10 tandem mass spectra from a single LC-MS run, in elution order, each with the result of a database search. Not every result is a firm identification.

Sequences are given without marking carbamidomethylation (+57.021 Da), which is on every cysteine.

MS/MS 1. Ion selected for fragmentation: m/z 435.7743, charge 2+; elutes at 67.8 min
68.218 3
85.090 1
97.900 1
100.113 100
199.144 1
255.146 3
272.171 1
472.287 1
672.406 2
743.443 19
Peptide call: VVSLSIPR 75% / none of these 25%
Explained peaks: 272.171 [y2], 472.287 [y4], 672.406 [y6], 199.144 [b2], 255.146 [y2-NH3]

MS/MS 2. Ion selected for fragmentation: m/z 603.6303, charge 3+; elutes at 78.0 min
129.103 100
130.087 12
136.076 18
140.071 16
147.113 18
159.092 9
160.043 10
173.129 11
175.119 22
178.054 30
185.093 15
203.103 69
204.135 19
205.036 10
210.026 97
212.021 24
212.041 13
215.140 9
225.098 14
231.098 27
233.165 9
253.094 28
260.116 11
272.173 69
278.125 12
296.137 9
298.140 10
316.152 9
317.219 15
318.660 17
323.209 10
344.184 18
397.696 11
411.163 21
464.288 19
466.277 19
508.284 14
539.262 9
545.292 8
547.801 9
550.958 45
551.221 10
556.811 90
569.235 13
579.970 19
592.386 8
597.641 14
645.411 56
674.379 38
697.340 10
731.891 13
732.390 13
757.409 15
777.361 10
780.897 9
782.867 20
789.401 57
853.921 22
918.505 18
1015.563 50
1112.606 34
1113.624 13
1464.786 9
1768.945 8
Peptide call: TEDDAREEAAQKFLGK isolated at M+1 99%
Molecular formula: C76H122N22O29; Backbone bonds with an ion: 9 of 15; Order taken from the database: A5-Q11
Explained peaks: 147.113 [y1], 204.135 [y2], 317.219 [y3], 464.288 [y4], 592.386 [y5], 674.379 [y12++], 731.891 [y13++], 789.401 [y14++], 853.921 [y15++], 231.098 [b2], 129.103 [y1-H2O], 130.087 [y1-NH3], 780.897 [y14-NH3++], 203.103 [a2], 732.390 [y13++ 13C]

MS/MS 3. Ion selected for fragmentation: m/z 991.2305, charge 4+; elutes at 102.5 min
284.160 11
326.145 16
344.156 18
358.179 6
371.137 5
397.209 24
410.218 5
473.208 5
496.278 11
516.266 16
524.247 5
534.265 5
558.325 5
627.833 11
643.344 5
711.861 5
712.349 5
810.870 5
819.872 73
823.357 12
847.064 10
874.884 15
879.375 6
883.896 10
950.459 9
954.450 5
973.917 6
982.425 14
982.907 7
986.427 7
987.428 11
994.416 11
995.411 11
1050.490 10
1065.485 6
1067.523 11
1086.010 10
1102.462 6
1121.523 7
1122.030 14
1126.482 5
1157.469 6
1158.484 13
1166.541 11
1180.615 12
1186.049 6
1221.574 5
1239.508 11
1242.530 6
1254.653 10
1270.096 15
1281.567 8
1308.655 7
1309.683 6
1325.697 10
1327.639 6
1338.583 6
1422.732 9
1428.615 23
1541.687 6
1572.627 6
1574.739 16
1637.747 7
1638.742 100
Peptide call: MQTLHQSQLLQNPAEAANNQSESDAPPKQVAQAMER isolated at M+1 90%
Molecular formula: C163H266N52O59S2; Backbone bonds with an ion: 12 of 35; Order taken from the database: M1-Q8, N18-D24, P26-R36
Explained peaks: 1254.653 [y11], 627.833 [y11++], 1325.697 [y12], 1050.490 [y19++], 1086.010 [y20++], 1121.523 [y21++], 1186.049 [y22++], 1221.574 [y23++], 1270.096 [y24++], 847.064 [y24+++], 954.450 [b8], 1067.523 [b9], 534.265 [b9++], 1180.615 [b10], 1308.655 [b11], 1422.732 [b12], 711.861 [b12++], 712.349 [y13-NH3++], 326.145 [int(QSQ-H2O)], 344.156 [int(QSQ)], 1122.030 [y21++ 13C]

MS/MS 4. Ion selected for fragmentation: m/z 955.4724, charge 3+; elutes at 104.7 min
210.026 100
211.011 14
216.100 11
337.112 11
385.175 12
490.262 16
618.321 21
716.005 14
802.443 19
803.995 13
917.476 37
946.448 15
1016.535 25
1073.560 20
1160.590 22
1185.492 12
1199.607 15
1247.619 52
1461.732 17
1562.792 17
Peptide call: AAAPSKSAATSSN[Deamidated]GVDSLSSGVDALQISDR isolated at M+1 80% / AAAPSKSAATSSNGVDSLSSGVDALQISDR isolated at M+2 10%
Source protein: ABC transporter F family member 1 (ABCF1, Q9FJH6); Species: Arabidopsis thaliana
Explained peaks (top candidate): 490.262 [y4], 618.321 [y5], 802.443 [y7], 917.476 [y8], 1016.535 [y9], 1073.560 [y10], 1160.590 [y11], 1247.619 [y12]

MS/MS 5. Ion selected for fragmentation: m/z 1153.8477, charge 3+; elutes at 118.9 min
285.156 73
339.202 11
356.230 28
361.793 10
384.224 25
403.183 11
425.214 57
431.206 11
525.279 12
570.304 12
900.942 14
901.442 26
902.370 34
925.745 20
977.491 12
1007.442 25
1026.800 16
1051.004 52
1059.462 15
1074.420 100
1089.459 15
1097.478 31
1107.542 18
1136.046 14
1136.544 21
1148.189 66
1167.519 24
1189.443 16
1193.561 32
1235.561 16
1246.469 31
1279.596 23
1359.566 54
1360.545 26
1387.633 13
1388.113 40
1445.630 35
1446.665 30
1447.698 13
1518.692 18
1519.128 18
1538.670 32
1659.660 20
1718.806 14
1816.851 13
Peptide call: GLNVWDGFTHRYPEKGGADLGN[Deamidated]GDTTCDSYR 90%
Molecular formula: C148H215N43O52S; Backbone bonds with an ion: 13 of 30; Order taken from the database: G1-N3, G7-T9, H10-Y12, P13-K15, G16-D19, G23-D24, T25-D28, S29-R31
Explained peaks: 425.214 [y3], 902.370 [y7], 1074.420 [y9], 1189.443 [y10], 1246.469 [y11], 1359.566 [y12], 1659.660 [y16], 1007.442 [y19++], 1235.561 [y22++], 1388.113 [y25++], 1445.630 [y26++], 1538.670 [y27++], 285.156 [b3], 384.224 [b4], 570.304 [b5], 900.942 [b15++], 1051.004 [b19++], 1107.542 [b20++], 1136.046 [b21++], 1193.561 [b22++], 1279.596 [b24++], 356.230 [a4], 1148.189 [precursor-NH3+++], 901.442 [b15++ 13C], 1136.544 [b21++ 13C]

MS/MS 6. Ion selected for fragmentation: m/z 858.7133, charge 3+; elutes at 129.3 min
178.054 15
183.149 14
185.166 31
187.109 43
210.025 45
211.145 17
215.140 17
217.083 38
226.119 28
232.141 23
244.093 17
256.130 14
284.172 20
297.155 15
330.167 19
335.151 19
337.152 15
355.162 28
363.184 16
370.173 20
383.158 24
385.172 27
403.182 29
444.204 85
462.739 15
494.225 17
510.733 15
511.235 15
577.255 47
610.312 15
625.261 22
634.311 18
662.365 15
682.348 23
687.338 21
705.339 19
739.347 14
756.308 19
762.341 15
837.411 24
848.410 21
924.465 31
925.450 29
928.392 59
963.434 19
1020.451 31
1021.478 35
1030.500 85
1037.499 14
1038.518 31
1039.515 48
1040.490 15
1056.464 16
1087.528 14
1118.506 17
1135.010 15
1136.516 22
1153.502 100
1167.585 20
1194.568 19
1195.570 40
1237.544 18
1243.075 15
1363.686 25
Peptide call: VIDGSTFDESPGTNPQATMMMMGR isolated at M+1 85% / VIDGSTFDESPGTN[Deamidated]PQATMMMMGR 5%
Molecular formula: C105H169N29O38S4; Backbone bonds with an ion: 9 of 23; Order taken from the database: I2-N14, A17-T18, G23-R24
Explained peaks (top candidate): 232.141 [y2], 363.184 [y3], 494.225 [y4], 625.261 [y5], 756.308 [y6], 928.392 [y8], 1056.464 [y9], 1153.502 [y10], 577.255 [y10++], 1237.544 [y23++], 185.166 [a2], 256.130 [int(PGT)], 370.173 [int(PGTN)]

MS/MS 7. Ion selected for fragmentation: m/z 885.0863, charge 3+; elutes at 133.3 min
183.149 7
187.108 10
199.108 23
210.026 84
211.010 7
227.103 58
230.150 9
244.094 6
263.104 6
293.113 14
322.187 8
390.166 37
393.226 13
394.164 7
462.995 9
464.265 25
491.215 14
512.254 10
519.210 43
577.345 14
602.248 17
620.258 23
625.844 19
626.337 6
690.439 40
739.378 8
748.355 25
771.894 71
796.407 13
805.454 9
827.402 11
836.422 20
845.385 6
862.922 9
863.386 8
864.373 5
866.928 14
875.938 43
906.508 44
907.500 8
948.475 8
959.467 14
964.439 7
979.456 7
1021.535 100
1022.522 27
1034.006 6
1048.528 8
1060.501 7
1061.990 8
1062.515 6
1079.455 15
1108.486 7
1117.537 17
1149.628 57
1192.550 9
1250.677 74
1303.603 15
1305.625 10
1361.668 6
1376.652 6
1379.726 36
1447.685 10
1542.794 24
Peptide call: SVDCFEKLEQIGEGTYGQVYMAK isolated at M+1 90%
Molecular formula: C116H178N28O39S2; Backbone bonds with an ion: 8 of 22; Order taken from the database: S1-V2, D3-L8, E9-I11, G12-E13, G14-T15, Q18-V19, Y20-K23
Explained peaks: 512.254 [y4], 739.378 [y6], 796.407 [y7], 959.467 [y8], 1117.537 [y10], 1303.603 [y12], 187.108 [b2], 979.456 [b8], 1061.990 [b19-H2O++]

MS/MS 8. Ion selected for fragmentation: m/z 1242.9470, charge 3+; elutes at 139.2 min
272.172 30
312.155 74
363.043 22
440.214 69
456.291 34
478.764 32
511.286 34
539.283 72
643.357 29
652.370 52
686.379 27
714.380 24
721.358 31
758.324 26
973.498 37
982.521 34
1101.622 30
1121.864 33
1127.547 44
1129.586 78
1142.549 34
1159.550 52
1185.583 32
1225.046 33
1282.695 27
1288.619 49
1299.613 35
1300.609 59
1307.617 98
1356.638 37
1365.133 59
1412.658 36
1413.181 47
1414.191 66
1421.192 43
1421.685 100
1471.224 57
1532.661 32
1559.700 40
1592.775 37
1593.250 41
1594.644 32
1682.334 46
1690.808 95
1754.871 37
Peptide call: ALRVVEMQEILDQQLAEEAAEAEGEGAMASVANPR isolated at M+1 60% / none of these 40%
Explained peaks: 272.172 [y2], 643.357 [y6], 714.380 [y7], 973.498 [y10], 1159.550 [y12], 1288.619 [y13], 1559.700 [y16], 1282.695 [b11], 539.283 [y5-NH3]

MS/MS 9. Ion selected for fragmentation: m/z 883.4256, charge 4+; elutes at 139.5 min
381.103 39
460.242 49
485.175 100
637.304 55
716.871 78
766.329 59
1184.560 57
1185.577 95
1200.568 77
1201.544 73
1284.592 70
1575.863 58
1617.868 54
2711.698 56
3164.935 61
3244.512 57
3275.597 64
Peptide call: no reliable match

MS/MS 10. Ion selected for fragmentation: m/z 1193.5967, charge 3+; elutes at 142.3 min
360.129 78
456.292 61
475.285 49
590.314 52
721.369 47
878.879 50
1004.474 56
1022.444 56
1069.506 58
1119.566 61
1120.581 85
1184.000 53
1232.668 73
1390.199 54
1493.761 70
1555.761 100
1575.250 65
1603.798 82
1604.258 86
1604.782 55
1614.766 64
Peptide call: LTVGPPEENSDITAVVSESSANFIEGLVMDAKEK isolated at M+2 55% / none of these 45%
Explained peaks: 475.285 [y4], 590.314 [y5], 721.369 [y6], 1119.566 [y10], 1232.668 [y11], 1493.761 [y13], 1603.798 [y30++]

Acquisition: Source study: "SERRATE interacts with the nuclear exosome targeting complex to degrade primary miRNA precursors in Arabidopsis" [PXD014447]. The biological source of the sample is Arabidopsis thaliana. The proteins underwent trypsin digestion. Instrument | Q Exactive.